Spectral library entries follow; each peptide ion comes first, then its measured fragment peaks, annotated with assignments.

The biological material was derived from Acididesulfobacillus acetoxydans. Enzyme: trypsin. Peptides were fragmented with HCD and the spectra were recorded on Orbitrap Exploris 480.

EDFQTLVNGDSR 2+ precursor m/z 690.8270
m_z 101.0717, ab 16, ann imm. Q
m_z 120.0814, ab 59, ann imm. F
m_z 129.1031, ab 18
m_z 136.0763, ab 32
m_z 199.1809, ab 35
m_z 203.1225, ab 15
m_z 245.0772, ab 30, ann b2
m_z 249.1620, ab 11
m_z 254.1516, ab 52
m_z 262.1519, ab 47, ann y2
m_z 272.1617, ab 14
m_z 276.1346, ab 16, ann internal FQ
m_z 278.1158, ab 12
m_z 303.2071, ab 17
m_z 349.1531, ab 13
m_z 374.1365, ab 12, ann b3-H2O
m_z 432.2504, ab 12
m_z 434.1975, ab 14, ann y4
m_z 548.2450, ab 66, ann y5
m_z 567.2939, ab 15
m_z 585.2277, ab 15
m_z 603.2398, ab 16, ann b5-H2O
m_z 628.3695, ab 80
m_z 647.3127, ab 86, ann y6
m_z 682.3175, ab 26, ann precursor-NH3^2+
m_z 759.4127, ab 33
m_z 760.4047, ab 100, ann y7
m_z 830.4487, ab 29
m_z 831.4496, ab 45
m_z 857.9070, ab 11
m_z 861.4476, ab 100, ann y8
m_z 889.9388, ab 34
m_z 919.9716, ab 25
m_z 921.4376, ab 15
m_z 921.9306, ab 27
m_z 944.4929, ab 31
m_z 945.4945, ab 67
m_z 989.5047, ab 28, ann y9
m_z 1107.5433, ab 15
m_z 1108.5575, ab 66
Posterior probability: 0.99

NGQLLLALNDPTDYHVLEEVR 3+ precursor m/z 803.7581
m_z 101.0715, ab 47, ann imm. Q
m_z 120.0819, ab 25
m_z 129.1031, ab 26
m_z 175.1203, ab 23, ann y1
m_z 185.1293, ab 17, ann internal LA
m_z 199.1820, ab 16
m_z 219.1500, ab 18
m_z 274.1891, ab 23, ann y2
m_z 283.1053, ab 23, ann b3-NH3
m_z 298.2149, ab 17, ann internal LLA
m_z 300.1316, ab 76, ann b3
m_z 396.1915, ab 22, ann b4-NH3
m_z 413.2153, ab 38, ann b4
m_z 509.2791, ab 20, ann b5-NH3
m_z 532.2725, ab 17, ann y4
m_z 645.3604, ab 33, ann y5
m_z 679.3440, ab 100, ann y11^2+
m_z 680.3372, ab 18
m_z 737.3627, ab 19
m_z 744.4293, ab 16, ann y6
m_z 793.8809, ab 32, ann y13^2+
m_z 794.3789, ab 38, ann y13^2+ M+1
m_z 798.4236, ab 37
m_z 850.4146, ab 41, ann y14^2+
m_z 881.4865, ab 28, ann y7
m_z 885.9466, ab 59, ann y15^2+
m_z 886.4356, ab 46
m_z 891.4987, ab 25
m_z 933.9733, ab 21, ann y16-NH3^2+
m_z 942.4802, ab 60, ann y16^2+
m_z 951.0076, ab 36
m_z 999.0259, ab 24, ann y17^2+
m_z 999.5432, ab 28
m_z 1020.0436, ab 21
m_z 1044.5524, ab 28, ann y8
m_z 1081.5380, ab 21
m_z 1091.5413, ab 23
m_z 1357.6925, ab 77, ann y11
m_z 1472.6993, ab 21, ann y12
m_z 1586.7648, ab 21, ann y13
Posterior probability: 0.99

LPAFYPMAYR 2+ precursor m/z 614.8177
m_z 120.0817, ab 17, ann imm. F
m_z 129.1025, ab 12
m_z 136.0762, ab 15, ann imm. Y
m_z 141.1030, ab 33
m_z 169.0979, ab 64
m_z 175.1199, ab 27, ann y1
m_z 183.1149, ab 8
m_z 183.1500, ab 20, ann a2
m_z 201.1244, ab 31
m_z 211.1458, ab 19, ann b2
m_z 282.1825, ab 12, ann b3
m_z 316.1671, ab 36, ann internal PAF
m_z 451.2357, ab 15
m_z 479.2325, ab 8, ann internal PAFY
m_z 507.7603, ab 10
m_z 534.6183, ab 9
m_z 534.9514, ab 9
m_z 539.6491, ab 46
m_z 539.9819, ab 17
m_z 558.2715, ab 20, ann y9^2+
m_z 558.7758, ab 22, ann y9^2+ M+1
m_z 561.3347, ab 17
m_z 617.8754, ab 42
m_z 622.3486, ab 17
m_z 637.3155, ab 100, ann y5
m_z 675.3893, ab 56
m_z 678.8852, ab 15
m_z 724.9235, ab 69
m_z 729.4094, ab 19
m_z 752.8967, ab 11
m_z 760.4421, ab 65
m_z 777.9160, ab 8
m_z 786.9229, ab 31
m_z 800.3769, ab 44, ann y6
m_z 801.9265, ab 8
m_z 808.9691, ab 86
m_z 947.4498, ab 50, ann y7
m_z 1018.4870, ab 55, ann y8
m_z 1115.5383, ab 12, ann y9
m_z 1116.5326, ab 12, ann y9 M+1
Posterior probability: 0.99

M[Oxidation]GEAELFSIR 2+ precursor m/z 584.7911
m_z 102.0560, ab 15, ann imm. E
m_z 110.0719, ab 41
m_z 120.0815, ab 39, ann imm. F
m_z 129.1029, ab 100
m_z 129.1136, ab 11, ann imm. R
m_z 136.0771, ab 21
m_z 175.1202, ab 27, ann y1
m_z 185.1290, ab 12
m_z 201.1243, ab 11, ann internal SI
m_z 205.0655, ab 45, ann b2
m_z 217.1368, ab 11
m_z 242.1150, ab 13
m_z 242.1518, ab 17
m_z 270.1110, ab 12, ann b3-CH4SO
m_z 288.2080, ab 11, ann y2
m_z 334.1089, ab 44, ann b3
m_z 375.2376, ab 23, ann y3
m_z 414.2431, ab 11
m_z 522.3040, ab 39, ann y4
m_z 543.7869, ab 19
m_z 552.7881, ab 61, ann precursor-CH4SO^2+
m_z 576.2847, ab 13, ann precursor-NH3^2+
m_z 615.3323, ab 16
m_z 618.3876, ab 11
m_z 625.0049, ab 16
m_z 635.3890, ab 48, ann y5
m_z 669.3762, ab 11
m_z 742.4258, ab 11
m_z 764.4327, ab 58, ann y6
m_z 777.4206, ab 13
m_z 826.4879, ab 17
m_z 827.4852, ab 34
m_z 835.4734, ab 93, ann y7
m_z 855.5199, ab 13
m_z 925.5624, ab 14
m_z 926.5542, ab 46
m_z 964.5104, ab 26, ann y8
m_z 1021.5331, ab 42, ann y9
m_z 1031.5128, ab 34
m_z 1039.6429, ab 23
Posterior probability: 0.99